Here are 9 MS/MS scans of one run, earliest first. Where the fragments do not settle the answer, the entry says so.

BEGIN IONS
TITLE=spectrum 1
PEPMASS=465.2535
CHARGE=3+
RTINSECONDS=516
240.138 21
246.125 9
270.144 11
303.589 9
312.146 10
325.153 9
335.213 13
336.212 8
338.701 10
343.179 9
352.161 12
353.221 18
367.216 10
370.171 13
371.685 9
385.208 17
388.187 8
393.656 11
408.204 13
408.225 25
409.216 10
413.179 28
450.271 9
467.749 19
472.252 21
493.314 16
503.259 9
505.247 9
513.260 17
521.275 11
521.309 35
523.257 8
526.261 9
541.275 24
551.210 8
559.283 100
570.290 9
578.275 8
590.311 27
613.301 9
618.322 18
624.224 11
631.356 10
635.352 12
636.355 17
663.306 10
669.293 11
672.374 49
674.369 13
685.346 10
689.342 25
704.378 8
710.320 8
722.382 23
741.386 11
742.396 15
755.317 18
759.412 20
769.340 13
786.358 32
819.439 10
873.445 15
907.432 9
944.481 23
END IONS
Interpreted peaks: 240.138 b2, 335.213 b3-H2O, 353.221 b3, 370.171 internal PANS, 371.685 y7-NH3 2+, 413.179 internal SSHT, 450.271 b4, 472.252 y4, 493.314 a5, 521.275 y10 2+, 521.309 b5, 541.275 y5-H2O, 559.283 y5, 570.290 internal PANSIS, 618.322 b6-NH3, 635.352 b6, 672.374 y6, 704.378 b7-H2O, 722.382 b7, 741.386 y7-H2O, 873.445 y8, 944.481 y9
Top candidate: (pyro)-EKIPANSISSHTK
Chance of being right: 70%
Competing matches: other (30%)

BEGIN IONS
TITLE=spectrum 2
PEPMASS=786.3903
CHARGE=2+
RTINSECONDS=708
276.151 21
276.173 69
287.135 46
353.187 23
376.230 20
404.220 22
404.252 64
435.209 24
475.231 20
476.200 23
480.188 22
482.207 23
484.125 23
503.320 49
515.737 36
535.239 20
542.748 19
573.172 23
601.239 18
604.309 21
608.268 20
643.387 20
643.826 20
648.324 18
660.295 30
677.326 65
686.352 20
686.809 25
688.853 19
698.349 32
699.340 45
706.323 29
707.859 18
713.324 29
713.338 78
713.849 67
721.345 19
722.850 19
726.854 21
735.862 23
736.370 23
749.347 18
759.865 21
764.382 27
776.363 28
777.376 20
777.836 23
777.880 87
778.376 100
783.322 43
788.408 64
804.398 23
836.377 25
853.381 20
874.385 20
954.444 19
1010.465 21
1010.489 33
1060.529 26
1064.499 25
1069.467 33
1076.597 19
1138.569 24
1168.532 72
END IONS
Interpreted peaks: none
Top candidate: unassigned

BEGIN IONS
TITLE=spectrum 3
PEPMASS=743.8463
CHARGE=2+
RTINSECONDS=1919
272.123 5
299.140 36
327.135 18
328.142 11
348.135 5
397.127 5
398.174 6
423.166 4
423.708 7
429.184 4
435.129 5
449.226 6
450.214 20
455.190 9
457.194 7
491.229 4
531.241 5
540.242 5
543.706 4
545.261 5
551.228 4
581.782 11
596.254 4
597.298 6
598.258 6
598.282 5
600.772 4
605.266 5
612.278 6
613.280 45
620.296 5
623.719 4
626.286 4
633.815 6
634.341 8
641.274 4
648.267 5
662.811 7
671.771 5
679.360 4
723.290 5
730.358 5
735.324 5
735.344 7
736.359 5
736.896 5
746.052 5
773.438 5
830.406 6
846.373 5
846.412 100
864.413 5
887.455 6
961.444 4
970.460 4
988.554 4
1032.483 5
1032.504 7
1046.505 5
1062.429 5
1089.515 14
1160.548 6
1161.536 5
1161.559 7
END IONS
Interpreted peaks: 299.140 a2, 327.135 b2, 398.174 b3, 423.708 y7 2+, 449.226 y4, 455.190 b4, 545.261 y9 2+, 613.280 a5, 634.341 y5, 641.274 b5, 735.324 prec-NH3 2+, 846.412 y7, 1032.483 y8, 1089.515 y9, 1160.548 y10, 1161.559 y10 isotope
Top candidate: YYAGWPDK(cam)MNGK
Chance of being right: 65%
Competing matches: other (35%)

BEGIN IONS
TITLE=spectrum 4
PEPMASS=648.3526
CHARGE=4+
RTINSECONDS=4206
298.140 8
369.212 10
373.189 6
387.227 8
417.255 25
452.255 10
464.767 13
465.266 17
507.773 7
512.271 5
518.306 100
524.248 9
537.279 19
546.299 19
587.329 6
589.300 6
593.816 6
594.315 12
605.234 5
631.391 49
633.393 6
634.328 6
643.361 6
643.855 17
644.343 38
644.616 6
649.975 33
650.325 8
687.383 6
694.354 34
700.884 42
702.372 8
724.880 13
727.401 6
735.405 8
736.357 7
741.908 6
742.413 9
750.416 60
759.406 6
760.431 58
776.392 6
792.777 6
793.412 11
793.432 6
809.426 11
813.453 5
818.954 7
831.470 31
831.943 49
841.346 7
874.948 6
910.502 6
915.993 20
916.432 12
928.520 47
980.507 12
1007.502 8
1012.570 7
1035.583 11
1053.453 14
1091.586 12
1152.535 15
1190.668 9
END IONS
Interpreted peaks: 298.140 internal PAE, 369.212 b4-H2O, 387.227 b4, 417.255 y3, 464.767 y8 2+, 512.271 internal PAEIT, 518.306 y4, 546.299 y9 2+, 631.391 y5, 643.361 y11-H2O 2+, 643.855 prec-H2O 4+, 644.343 b12 2+, 700.884 b13 2+, 702.372 y18 3+, 735.405 y19 3+, 742.413 y6-H2O, 750.416 b14 2+, 760.431 y6, 809.426 b8, 813.453 y7-H2O, 831.470 y7, 831.943 b15 2+, 910.502 y8-H2O, 915.993 b17 2+, 928.520 y8, 980.507 b18 2+, 1035.583 b10, 1091.586 y9, 1190.668 y10
Top candidate: TLTAVHDAILHDLVYPAEITGK(cam)R
Chance of being right: 70%
Competing matches: other (30%)

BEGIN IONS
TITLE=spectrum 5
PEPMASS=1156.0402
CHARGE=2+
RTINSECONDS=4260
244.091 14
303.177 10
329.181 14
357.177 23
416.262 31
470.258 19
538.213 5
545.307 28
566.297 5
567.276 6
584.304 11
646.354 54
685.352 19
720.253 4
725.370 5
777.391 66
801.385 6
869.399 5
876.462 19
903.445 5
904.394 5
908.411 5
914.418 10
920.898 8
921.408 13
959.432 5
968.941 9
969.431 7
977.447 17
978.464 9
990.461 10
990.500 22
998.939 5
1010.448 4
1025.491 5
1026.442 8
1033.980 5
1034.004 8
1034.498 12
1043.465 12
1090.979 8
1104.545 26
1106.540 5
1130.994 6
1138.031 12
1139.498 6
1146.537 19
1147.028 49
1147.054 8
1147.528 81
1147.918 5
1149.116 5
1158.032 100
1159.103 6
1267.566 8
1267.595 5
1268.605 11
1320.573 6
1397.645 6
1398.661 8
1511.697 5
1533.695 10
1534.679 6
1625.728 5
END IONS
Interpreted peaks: none
Top candidate: no peptide assigned

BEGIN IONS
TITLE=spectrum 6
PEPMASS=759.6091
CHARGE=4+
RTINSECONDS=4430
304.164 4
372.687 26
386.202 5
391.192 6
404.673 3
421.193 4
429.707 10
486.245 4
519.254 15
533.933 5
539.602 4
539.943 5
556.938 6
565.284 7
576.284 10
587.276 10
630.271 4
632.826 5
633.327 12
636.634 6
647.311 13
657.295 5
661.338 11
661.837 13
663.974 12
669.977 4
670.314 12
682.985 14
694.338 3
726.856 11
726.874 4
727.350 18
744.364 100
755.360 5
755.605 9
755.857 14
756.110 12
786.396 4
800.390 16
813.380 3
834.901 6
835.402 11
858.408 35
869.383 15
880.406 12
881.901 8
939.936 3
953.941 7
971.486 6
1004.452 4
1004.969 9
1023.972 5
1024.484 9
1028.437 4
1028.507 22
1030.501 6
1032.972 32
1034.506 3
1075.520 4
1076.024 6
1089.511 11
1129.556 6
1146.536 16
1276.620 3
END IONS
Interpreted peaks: none
Top candidate: no peptide assigned

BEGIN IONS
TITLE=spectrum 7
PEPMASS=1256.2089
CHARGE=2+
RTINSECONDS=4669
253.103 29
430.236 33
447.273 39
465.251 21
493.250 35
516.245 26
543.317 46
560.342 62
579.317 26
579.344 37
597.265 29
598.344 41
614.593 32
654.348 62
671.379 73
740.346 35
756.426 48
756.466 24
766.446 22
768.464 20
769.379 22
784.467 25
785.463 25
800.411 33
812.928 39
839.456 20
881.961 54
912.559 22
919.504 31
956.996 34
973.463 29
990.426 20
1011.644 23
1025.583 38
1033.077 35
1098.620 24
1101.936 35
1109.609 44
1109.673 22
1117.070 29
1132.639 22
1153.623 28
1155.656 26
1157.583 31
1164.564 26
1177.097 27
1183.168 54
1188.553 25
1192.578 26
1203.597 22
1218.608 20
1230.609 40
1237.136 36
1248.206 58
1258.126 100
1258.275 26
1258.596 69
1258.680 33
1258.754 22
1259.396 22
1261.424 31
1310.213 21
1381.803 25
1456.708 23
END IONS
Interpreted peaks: 430.236 b4, 543.317 b5, 560.342 y5, 654.348 b7-NH3, 671.379 b7, 756.466 a8, 766.446 b8-H2O, 784.467 b8, 912.559 b9, 1157.583 y11-NH3
Top candidate: TTLNIAGIKPILTN(deam)DLEAALQATK at M+1
Chance of being right: 45%
Competing matches: other (55%)

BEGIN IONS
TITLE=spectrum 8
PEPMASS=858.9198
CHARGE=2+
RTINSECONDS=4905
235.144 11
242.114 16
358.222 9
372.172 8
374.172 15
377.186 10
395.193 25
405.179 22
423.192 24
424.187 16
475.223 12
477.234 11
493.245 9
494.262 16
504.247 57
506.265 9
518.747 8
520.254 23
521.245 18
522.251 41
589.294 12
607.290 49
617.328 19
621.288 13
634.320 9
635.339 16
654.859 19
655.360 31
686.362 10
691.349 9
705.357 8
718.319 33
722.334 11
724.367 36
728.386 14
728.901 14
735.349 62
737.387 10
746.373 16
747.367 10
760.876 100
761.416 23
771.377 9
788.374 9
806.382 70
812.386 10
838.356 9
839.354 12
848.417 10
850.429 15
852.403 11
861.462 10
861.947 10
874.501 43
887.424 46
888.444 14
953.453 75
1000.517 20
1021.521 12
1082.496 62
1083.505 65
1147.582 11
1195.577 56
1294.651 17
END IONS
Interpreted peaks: none
Top candidate: unassigned

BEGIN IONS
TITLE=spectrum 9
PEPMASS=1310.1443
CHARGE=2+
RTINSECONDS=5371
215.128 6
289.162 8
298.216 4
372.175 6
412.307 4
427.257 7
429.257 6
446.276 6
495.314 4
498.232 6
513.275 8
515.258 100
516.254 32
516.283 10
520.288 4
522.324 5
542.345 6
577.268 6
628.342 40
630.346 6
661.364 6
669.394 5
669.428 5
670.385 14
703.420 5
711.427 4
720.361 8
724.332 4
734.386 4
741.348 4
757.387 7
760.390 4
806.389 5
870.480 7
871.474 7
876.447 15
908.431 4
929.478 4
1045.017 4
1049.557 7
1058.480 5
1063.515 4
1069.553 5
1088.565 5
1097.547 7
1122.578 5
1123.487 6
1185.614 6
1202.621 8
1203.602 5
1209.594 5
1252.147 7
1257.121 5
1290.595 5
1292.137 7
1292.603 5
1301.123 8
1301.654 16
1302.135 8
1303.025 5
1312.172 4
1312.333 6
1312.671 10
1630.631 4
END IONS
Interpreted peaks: 289.162 y2, 298.216 internal ALL, 427.257 b4, 498.232 y4-NH3, 515.258 y4, 522.324 b5-H2O, 628.342 y5, 757.387 y6, 870.480 y7, 1209.594 y21 2+, 1301.123 prec-NH3 2+
Top candidate: EALLIEYC(cam)N(deam)GGSLNNVLELPENR at M+1
Chance of being right: 60%
Competing matches: EALLIEYC(cam)NGGSLNN(deam)VLELPENR at M+1 (15%); EALLIEYC(cam)NGGSLN(deam)NVLELPENR at M+1 (10%); other (15%)

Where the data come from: Source organism: Adineta vaga. Bdelloid rotifer Adineta vaga was exposed to X-ray radiation and its soluble proteome was compared with non-irradiated animals at several times after irradiation. The aim was to find proteins induced by ionizing radiation, such as a horizontally acquired DNA ligase. Experimental condition: material: whole animal soluble protein extract. Proteins were subjected to digestion with trypsin. Instrument used: timsTOF Pro.